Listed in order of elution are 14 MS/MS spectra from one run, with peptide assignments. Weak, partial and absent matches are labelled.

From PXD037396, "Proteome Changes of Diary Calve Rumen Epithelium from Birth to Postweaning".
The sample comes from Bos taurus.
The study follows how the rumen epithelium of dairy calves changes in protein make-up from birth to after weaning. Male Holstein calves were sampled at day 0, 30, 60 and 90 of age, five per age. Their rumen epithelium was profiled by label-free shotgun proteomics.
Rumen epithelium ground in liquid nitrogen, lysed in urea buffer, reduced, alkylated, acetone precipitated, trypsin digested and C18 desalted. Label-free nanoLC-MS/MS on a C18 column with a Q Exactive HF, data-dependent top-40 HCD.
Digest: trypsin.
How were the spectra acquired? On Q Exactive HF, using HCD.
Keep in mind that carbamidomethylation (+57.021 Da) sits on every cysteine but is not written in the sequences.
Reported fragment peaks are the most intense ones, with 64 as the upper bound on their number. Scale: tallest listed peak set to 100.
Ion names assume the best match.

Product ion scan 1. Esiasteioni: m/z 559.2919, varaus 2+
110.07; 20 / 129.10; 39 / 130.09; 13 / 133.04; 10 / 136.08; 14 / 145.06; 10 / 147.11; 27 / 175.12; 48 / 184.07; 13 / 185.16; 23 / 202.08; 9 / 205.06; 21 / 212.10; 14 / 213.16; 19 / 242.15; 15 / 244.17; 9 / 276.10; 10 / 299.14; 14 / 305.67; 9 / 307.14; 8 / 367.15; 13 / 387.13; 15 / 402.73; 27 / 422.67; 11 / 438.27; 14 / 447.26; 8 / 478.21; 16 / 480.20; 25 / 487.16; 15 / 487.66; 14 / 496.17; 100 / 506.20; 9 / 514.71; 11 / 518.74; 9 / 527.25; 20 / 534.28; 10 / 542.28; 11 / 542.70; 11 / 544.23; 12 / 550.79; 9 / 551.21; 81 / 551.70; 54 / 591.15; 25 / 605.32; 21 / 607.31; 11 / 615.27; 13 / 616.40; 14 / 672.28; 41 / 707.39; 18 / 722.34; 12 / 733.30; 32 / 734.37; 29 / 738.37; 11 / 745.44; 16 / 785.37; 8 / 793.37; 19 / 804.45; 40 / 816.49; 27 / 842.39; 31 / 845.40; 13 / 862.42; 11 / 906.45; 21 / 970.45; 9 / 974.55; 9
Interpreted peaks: 147.11 y1 +K; 447.26 y4 +TQA; 534.28 y5 +S; 605.32 y6 +A; 734.37 y7 +E; 862.42 y8 +Q; 129.10 y1-H2O; 130.09 y1-NH3; 845.40 y8-NH3; 550.79 p-NH3++
Proposed sequence: AALQEASTQAK
Certainty: 0.90
Modifications: none
Taxon: Bos taurus
Observed mass: 1116.569 Da
Residues whose order the peaks leave open: A1-L3, T8-A10
Another precursor seems to contribute: M[+15.9949]GAGLGHGMDR (2+), giving 175.12 y1; 205.06 b2; 276.10 b3; 478.21 y4; 615.27 y5; 672.28 y6; 785.37 y7; 842.39 y8; 970.45 y10

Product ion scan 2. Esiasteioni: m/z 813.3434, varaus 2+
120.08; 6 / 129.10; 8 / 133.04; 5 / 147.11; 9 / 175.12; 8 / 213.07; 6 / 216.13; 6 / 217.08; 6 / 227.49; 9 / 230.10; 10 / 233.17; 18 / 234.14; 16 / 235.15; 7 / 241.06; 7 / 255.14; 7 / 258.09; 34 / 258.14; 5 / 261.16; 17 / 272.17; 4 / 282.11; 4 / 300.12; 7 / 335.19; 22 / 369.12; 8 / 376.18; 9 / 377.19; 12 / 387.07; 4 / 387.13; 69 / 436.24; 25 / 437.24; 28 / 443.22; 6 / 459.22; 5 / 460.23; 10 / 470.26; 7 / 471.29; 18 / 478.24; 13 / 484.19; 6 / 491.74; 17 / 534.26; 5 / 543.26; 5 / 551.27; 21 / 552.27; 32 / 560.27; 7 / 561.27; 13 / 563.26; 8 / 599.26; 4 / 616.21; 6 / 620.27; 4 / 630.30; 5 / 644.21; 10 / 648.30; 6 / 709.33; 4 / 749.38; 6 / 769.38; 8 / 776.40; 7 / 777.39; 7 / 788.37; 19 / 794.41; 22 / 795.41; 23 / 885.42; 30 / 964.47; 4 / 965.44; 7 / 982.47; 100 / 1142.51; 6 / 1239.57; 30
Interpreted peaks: 147.11 y1 +K; 563.26 y4 +CQQ; 788.37 y6 +PQ; 885.42 y7 +P; 443.22 y7++; 982.47 y8 +P; 491.74 y8++; 1142.51 y9 +C; 1239.57 y10 +P; 258.09 b2 +CP; 387.13 b3 +E; 484.19 b4 +P; 644.21 b5 +C; 129.10 y1-H2O; 258.14 y2-NH3; 965.44 y8-NH3; 369.12 b3-H2O; 133.04 a1; 230.10 a2
Proposed sequence: CPEPCPPPQCQQK
Certainty: 0.99
Modifications: only the fixed ones
Taxon: Bos taurus
Observed mass: 1624.672 Da
Residues whose order the peaks leave open: C1-P2, P8-Q9, C10-Q12

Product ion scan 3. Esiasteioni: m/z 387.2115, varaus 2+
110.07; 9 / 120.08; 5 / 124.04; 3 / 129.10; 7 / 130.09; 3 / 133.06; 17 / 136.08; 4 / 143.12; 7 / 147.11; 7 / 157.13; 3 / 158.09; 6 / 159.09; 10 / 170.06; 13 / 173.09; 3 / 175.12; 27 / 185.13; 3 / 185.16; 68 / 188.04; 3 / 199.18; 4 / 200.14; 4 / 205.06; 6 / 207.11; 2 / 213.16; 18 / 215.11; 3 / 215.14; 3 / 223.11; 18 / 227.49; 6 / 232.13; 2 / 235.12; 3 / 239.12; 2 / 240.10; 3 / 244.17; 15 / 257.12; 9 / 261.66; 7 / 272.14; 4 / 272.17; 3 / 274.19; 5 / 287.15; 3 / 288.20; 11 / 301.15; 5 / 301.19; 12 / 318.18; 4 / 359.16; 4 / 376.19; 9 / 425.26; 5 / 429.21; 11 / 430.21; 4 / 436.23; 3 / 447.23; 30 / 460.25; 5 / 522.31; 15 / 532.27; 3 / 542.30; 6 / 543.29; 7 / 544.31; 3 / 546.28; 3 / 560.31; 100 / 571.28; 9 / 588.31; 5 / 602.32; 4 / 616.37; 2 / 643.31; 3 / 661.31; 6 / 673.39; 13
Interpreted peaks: 133.06 y1 +N; 232.13 y2 +V; 173.09 b2 +TA; 301.15 b3 +Q; 429.21 b4 +Q; 542.30 b5 +I; 215.11 y2-NH3
Proposed sequence: TAQQIVN
Certainty: 0.90
Modifications: none
Taxon: Bos taurus
Observed mass: 772.408 Da
Residues whose order the peaks leave open: T1-A2

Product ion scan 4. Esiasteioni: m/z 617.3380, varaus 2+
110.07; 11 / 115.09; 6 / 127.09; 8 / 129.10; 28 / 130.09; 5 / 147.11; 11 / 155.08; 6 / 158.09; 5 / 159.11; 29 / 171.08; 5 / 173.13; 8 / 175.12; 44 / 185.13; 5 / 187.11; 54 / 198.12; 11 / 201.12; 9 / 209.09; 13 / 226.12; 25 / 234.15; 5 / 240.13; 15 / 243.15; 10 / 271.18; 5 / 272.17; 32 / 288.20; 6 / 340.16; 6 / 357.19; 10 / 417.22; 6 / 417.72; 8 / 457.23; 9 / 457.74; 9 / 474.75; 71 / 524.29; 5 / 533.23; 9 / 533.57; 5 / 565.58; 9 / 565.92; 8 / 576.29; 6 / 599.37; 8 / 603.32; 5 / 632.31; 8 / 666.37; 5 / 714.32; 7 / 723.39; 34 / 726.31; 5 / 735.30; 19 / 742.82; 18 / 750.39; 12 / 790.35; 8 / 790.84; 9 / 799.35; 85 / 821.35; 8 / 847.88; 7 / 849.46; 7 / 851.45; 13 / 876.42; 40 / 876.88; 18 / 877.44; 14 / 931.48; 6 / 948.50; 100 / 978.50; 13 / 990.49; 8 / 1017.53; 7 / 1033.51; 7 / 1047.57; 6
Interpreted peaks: 175.12 y1 +R; 288.20 y2 +L; 666.37 y6; 723.39 y7 +G; 851.45 y8 +Q; 948.50 y9 +P; 474.75 y9++; 1047.57 y10 +V; 524.29 y10++; 187.11 b2 +SV; 158.09 y1-NH3; 271.18 y2-NH3; 417.22 y8-H2O++; 417.72 y8-NH3++; 931.48 y9-NH3; 159.11 a2; 127.09 int GP-CO; 155.08 int GP; 173.13 int SL-CO; 198.12 int PQ-CO; 201.12 int SL; 226.12 int PQ; 340.16 int PQGG; 110.07 immonium H
Proposed sequence: SVVPQGGPHSLR
Certainty: 0.99
Modifications: none
Taxon: Bos taurus
Observed mass: 1232.661 Da
Residues whose order the peaks leave open: S1-V2, G7-S10

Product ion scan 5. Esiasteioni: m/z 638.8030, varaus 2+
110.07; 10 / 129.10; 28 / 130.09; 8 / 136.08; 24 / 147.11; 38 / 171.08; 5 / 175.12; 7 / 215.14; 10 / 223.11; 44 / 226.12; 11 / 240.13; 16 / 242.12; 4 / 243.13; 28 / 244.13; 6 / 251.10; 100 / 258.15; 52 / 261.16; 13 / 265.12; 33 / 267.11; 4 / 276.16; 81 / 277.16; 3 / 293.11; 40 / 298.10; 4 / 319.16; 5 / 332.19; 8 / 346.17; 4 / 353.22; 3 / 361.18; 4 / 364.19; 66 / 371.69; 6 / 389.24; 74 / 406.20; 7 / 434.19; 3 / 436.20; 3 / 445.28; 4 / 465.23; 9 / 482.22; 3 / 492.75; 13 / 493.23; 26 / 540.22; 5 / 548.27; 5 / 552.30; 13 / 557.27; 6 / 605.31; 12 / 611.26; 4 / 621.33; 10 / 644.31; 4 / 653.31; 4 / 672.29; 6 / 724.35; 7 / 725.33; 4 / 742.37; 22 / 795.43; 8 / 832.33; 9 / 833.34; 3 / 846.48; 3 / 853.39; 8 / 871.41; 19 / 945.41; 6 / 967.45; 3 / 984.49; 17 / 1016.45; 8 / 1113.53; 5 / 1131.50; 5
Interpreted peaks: 147.11 y1 +K; 261.16 y2 +N; 332.19 y3 +A; 445.28 y4 +L; 605.31 y5 +C; 742.37 y6 +H; 371.69 y6++; 871.41 y7 +E; 436.20 y7++; 984.49 y8 +I; 492.75 y8++; 1113.53 y9 +E; 557.27 y9++; 293.11 b2 +YE; 406.20 b3 +I; 832.33 b6 +EHC; 945.41 b7 +L; 1016.45 b8 +A; 129.10 y1-H2O; 130.09 y1-NH3; 244.13 y2-NH3; 725.33 y6-NH3; 853.39 y7-H2O; 548.27 y9-H2O++; 265.12 a2; 482.22 int HCLA; 540.22 int IEHC; 110.07 immonium H; 136.08 immonium Y
Proposed sequence: YEIEHCLANK
Certainty: 0.99
Modifications: only the fixed ones
Taxon: Bos taurus
Observed mass: 1275.591 Da
Residues whose order the peaks leave open: none

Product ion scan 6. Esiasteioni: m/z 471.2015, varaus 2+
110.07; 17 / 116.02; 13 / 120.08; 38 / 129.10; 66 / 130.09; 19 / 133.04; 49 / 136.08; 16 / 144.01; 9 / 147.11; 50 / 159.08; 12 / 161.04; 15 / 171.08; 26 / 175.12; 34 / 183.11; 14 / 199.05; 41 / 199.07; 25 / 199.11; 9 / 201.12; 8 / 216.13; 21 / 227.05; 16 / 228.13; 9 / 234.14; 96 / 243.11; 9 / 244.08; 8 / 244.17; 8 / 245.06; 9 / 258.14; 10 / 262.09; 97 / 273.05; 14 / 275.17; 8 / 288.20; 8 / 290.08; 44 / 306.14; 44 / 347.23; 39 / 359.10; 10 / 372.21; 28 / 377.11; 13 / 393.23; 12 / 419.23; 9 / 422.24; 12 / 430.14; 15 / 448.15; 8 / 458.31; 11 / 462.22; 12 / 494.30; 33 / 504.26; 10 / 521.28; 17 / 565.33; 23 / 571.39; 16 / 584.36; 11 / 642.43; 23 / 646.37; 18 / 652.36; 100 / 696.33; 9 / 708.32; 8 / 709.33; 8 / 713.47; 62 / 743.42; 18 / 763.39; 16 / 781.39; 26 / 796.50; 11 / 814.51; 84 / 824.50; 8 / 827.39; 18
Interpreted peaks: 175.12 y1 +R; 393.23 y3 +AF; 521.28 y4 +Q; 290.08 b2 +CE; 504.26 y4-NH3; 133.04 a1; 262.09 a2; 120.08 immonium F
Proposed sequence: CEMQAFR
Certainty: 0.90
Modifications: only the fixed ones
Taxon: Bos taurus
Observed mass: 940.388 Da
Residues whose order the peaks leave open: C1-E2, A5-F6

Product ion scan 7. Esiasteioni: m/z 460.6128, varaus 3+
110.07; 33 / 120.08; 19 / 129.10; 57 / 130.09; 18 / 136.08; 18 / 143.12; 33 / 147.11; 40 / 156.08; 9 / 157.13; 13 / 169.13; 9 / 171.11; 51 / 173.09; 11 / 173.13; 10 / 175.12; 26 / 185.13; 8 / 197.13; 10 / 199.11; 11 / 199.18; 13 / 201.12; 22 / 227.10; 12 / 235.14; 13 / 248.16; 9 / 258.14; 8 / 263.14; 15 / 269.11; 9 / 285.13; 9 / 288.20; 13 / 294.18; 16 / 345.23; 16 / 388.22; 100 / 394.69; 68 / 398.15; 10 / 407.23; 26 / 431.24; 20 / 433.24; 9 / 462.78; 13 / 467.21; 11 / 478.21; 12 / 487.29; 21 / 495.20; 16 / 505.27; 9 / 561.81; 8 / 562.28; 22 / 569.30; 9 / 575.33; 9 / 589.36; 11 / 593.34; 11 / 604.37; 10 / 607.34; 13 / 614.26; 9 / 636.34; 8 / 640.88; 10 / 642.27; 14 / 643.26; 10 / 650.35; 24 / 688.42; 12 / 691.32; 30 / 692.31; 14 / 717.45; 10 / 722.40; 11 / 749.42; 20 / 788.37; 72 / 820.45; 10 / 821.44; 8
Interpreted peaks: 147.11 y1 +K; 589.36 y5; 688.42 y6 +V; 462.78 y8++ +HV; 640.88 y11++ +KVE; 593.34 b5; 129.10 y1-H2O; 130.09 y1-NH3; 258.14 y2-H2O; 575.33 b5-H2O; 487.29 b9-H2O++; 110.07 immonium H
Proposed sequence: VKVEHVVTVLEK
Certainty: 0.99
Modifications: none
Taxon: Bos taurus
Observed mass: 1378.817 Da
Residues whose order the peaks leave open: K2-E4, T8-E11
Another precursor seems to contribute: VAVYVPGSK (2+), giving 171.11 b2; 388.22 y4; 433.24 b4; 650.35 y6; 749.42 y7; 820.45 y8

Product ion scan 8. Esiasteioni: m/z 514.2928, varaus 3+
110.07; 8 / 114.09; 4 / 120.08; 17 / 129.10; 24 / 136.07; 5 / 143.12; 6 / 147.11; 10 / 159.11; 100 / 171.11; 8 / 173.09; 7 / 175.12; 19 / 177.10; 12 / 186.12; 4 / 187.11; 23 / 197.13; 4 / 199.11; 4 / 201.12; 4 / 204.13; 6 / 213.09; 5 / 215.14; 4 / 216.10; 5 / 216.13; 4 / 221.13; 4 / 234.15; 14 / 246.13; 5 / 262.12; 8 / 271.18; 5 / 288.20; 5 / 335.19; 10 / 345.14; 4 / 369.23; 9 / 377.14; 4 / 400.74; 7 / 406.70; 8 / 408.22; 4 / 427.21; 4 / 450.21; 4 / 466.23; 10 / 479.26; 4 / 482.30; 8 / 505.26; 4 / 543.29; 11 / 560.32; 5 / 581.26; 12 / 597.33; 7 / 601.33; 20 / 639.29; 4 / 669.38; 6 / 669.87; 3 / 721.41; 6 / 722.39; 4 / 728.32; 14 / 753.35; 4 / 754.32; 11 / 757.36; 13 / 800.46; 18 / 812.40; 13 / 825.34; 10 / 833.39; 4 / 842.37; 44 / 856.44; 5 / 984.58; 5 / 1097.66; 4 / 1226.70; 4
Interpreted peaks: 147.11 y1 +K; 234.15 y2 +S; 984.58 y9; 1097.66 y10 +I; 1226.70 y11 +E; 721.41 y13++ +SQ; 187.11 b2 +VS; 129.10 y1-H2O; 216.13 y2-H2O; 215.14 y4-NH3++; 669.38 y12-NH3++; 159.11 a2; 345.14 int SQE
Proposed sequence: VSQEIEVRPGIVSK
Certainty: 0.99
Modifications: none
Observed mass: 1539.857 Da
Residues whose order the peaks leave open: E6-V12
Another precursor seems to contribute: SVNFDMTSK (2+), giving 335.19 y3; 466.23 y4; 581.26 y5; 728.32 y6; 842.37 y7

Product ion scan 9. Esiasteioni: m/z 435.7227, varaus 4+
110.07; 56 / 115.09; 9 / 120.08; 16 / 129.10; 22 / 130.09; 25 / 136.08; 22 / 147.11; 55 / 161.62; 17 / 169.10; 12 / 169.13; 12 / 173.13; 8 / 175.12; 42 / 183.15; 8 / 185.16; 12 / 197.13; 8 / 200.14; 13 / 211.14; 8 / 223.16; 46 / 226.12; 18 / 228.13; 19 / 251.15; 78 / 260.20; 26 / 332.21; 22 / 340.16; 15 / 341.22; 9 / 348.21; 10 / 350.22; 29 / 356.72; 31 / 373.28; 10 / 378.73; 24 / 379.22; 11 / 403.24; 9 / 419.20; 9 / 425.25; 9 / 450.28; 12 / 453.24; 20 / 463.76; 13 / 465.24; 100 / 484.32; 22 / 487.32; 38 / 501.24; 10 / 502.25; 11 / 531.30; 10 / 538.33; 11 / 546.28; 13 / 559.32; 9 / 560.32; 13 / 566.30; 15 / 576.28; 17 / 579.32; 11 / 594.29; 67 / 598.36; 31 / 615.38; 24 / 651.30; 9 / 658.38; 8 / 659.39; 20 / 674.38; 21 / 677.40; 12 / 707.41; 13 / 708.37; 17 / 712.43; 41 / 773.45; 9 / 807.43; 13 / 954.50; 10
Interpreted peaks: 147.11 y1 +K; 674.38 y5; 773.45 y6 +V; 228.13 b2 +VQ; 129.10 y1-H2O; 130.09 y1-NH3; 200.14 a2; 110.07 immonium H
Proposed sequence: VQEEAHCLVEELRK
Certainty: 0.90
Modifications: only the fixed ones
Observed mass: 1738.862 Da
Residues whose order the peaks leave open: V1-Q2, E3-L8, E10-R13

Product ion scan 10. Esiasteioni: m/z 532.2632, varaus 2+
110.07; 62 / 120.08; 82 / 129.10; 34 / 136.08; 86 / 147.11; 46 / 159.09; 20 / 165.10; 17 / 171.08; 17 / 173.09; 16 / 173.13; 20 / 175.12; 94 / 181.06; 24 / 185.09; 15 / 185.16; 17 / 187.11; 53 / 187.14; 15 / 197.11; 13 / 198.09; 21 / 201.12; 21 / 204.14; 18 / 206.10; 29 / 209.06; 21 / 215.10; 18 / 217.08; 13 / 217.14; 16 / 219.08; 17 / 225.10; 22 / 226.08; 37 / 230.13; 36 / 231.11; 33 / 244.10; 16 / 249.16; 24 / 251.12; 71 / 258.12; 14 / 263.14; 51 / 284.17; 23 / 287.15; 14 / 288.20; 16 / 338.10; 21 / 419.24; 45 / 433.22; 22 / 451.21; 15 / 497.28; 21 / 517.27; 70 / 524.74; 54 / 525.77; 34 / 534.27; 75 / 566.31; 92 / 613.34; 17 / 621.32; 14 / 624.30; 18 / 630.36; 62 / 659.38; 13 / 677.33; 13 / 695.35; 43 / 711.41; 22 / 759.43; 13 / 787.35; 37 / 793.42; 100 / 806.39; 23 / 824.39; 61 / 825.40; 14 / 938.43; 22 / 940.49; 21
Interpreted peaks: 147.11 y1 +K; 624.30 y5; 787.35 y6 +Y; 129.10 y1-H2O; 249.16 a2; 120.08 immonium F; 136.08 immonium Y
Proposed sequence: LYYSFQDK
Certainty: 0.65
Observed mass: 1062.512 Da

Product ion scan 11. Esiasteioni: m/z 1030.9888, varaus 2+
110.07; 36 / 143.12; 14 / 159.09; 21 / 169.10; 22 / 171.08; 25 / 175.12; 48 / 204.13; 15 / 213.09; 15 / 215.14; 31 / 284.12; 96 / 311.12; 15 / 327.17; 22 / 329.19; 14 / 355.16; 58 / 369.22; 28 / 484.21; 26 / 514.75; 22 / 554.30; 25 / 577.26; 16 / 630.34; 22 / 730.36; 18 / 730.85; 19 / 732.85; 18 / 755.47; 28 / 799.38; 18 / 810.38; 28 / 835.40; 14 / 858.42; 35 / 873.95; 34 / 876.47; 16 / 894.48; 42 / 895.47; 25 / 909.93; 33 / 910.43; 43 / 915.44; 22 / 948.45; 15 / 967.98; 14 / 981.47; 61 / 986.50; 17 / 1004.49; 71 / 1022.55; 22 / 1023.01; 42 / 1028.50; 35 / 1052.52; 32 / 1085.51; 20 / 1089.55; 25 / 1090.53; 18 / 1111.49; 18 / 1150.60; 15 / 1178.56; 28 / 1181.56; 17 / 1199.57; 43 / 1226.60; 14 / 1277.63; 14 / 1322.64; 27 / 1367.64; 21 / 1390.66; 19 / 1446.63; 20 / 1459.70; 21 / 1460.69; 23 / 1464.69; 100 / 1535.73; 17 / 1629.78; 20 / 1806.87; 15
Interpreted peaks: 577.26 y4; 981.47 y8; 1052.52 y9 +A; 1181.56 y10 +E; 1367.64 y11 +W; 1464.69 y12 +P; 732.85 y12++; 1535.73 y13 +A; 909.93 y16++ +PAD; 215.14 a2; 284.12 int PAD; 355.16 int PADA; 110.07 immonium H; 159.09 immonium W; 910.43 y16++ isotope
Proposed sequence: EIPADAPWEAPHAVEWDK
Certainty: 0.90
Modifications: none
Taxon: Bos taurus
Observed mass: 2059.963 Da
Residues whose order the peaks leave open: E1-I2, P3-D5, P11-V14, E15-K18

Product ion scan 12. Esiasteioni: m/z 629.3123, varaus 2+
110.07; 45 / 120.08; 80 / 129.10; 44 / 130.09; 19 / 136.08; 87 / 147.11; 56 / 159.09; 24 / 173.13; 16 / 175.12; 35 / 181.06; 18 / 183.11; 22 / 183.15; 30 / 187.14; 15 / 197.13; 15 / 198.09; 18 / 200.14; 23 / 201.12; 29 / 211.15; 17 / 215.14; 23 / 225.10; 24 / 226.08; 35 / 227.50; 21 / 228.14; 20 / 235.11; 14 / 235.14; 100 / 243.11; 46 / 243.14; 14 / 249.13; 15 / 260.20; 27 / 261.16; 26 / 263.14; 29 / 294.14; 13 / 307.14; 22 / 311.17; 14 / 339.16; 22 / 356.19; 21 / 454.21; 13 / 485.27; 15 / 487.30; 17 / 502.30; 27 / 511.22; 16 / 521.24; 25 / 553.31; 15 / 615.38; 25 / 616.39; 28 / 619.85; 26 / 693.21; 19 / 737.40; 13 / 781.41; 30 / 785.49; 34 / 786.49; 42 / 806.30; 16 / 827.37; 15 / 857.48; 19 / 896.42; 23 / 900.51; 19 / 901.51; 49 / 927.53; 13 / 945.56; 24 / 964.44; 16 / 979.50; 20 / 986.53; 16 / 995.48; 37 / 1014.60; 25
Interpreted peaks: 147.11 y1 +K; 261.16 y2 +N; 521.24 y4 +ME; 781.41 y6 +FL; 896.42 y7 +D; 995.48 y8 +V; 263.14 b2 +YV; 737.40 b6; 129.10 y1-H2O; 130.09 y1-NH3; 235.14 a2; 120.08 immonium F; 136.08 immonium Y
Proposed sequence: YVVDFLMENK
Certainty: 0.99
Modifications: none
Taxon: Bos taurus
Observed mass: 1256.610 Da
Residues whose order the peaks leave open: Y1-V2, F5-L6, M7-E8

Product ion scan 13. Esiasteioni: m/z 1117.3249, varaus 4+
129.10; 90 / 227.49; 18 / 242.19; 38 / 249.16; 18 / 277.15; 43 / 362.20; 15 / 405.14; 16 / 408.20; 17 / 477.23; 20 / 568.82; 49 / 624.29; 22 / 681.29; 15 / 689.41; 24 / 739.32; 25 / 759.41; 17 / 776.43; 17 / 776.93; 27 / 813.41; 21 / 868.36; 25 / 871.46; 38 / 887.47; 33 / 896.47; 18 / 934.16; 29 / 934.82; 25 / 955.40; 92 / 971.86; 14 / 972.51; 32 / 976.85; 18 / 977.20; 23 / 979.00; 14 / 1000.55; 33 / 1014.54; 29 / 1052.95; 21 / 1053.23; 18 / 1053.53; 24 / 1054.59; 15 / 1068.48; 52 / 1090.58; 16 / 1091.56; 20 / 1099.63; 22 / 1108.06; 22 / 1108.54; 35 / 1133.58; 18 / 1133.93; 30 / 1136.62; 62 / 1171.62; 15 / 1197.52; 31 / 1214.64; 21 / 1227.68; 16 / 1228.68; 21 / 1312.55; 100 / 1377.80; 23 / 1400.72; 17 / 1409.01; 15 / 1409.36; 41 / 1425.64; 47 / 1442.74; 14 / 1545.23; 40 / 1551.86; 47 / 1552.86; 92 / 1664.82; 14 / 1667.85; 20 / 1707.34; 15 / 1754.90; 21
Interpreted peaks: 362.20 y3 +QSK; 477.23 y4 +D; 624.29 y5 +F; 739.32 y6 +D; 868.36 y7 +E; 955.40 y8 +S; 1068.48 y9 +L; 1197.52 y10 +E; 1312.55 y11 +D; 1425.64 y12 +I; 1545.23 y27++; 242.19 b2 +LK; 1054.59 b10; 1377.80 b13 +PLL; 689.41 b13++; 976.85 b27+++; 1014.54 b28+++ +L; 1090.58 b30+++ +ID; 129.10 y1-H2O
Proposed sequence: LKPATDKDGKPLLPEAEEKPKPLSESELIDELSEDFDQSK
Certainty: 0.90
Modifications: none
Observed mass: 4465.270 Da
Residues whose order the peaks leave open: L1-K2, P3-K10, P11-L13, P14-E27, Q38-K40
Another precursor seems to contribute: YLMASDPNLQVLGAAYIQHK (2+), giving 277.15 b2; 408.20 b3; 681.29 b6; 759.41 y6; 887.47 y8; 1000.55 y9; 1227.68 y11; 1551.86 y14

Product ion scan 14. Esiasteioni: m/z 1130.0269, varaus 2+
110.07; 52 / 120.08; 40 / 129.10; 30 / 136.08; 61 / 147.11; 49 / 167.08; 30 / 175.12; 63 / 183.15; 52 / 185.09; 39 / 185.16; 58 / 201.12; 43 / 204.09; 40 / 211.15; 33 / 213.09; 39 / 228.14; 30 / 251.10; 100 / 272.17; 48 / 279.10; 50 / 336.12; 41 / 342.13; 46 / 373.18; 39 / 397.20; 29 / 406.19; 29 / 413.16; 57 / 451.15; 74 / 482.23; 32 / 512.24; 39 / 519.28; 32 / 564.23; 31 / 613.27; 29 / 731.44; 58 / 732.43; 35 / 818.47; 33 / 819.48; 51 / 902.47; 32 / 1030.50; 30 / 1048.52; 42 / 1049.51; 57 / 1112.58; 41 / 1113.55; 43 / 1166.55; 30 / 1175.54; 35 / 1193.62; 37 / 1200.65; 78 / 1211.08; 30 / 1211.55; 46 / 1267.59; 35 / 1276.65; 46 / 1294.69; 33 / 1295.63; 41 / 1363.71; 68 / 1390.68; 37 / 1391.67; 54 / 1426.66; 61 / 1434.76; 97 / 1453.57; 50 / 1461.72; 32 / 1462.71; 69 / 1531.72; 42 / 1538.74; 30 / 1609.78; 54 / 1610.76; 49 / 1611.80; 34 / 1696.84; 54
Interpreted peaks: 147.11 y1 +K; 731.44 y6; 818.47 y7 +S; 1048.52 y9 +DD; 1390.68 y12 +DNL; 1461.72 y13 +A; 279.10 b2 +DY; 336.12 b3 +G; 451.15 b4 +D; 564.23 b5 +L; 129.10 y1-H2O; 251.10 a2; 373.18 int PFQ; 120.08 immonium F; 136.08 immonium Y; 1391.67 y12 isotope
Proposed sequence: DYGDLSFADNLDDSPFQIVK
Certainty: 0.99
Modifications: none
Taxon: Bos taurus
Observed mass: 2258.039 Da
Residues whose order the peaks leave open: D1-Y2, S6-F7, D9-L11, P15-V19